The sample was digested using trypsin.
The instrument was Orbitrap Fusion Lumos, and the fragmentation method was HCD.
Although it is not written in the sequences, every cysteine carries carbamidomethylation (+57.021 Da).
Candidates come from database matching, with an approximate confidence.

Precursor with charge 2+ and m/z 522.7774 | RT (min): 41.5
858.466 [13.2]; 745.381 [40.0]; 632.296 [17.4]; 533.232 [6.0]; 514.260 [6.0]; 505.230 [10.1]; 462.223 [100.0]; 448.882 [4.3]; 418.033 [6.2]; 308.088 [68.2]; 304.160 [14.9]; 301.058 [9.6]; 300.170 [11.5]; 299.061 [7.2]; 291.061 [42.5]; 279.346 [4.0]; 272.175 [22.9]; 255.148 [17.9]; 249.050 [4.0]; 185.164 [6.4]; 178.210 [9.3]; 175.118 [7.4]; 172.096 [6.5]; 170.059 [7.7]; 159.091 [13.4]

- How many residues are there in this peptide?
  It has 8 residues.

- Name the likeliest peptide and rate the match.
    WLLVNDER, probability 99%

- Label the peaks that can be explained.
    159.091 immonium W
  175.118 y1
  272.175 a2
  300.170 b2
  304.160 y2
  514.260 p-NH3++
  533.232 y4
  632.296 y5
  745.381 y6
  858.466 y7

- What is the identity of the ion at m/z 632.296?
  The identity of the m/z 632.296 peak is y5: the last 5 residues (VNDER), charge 1+.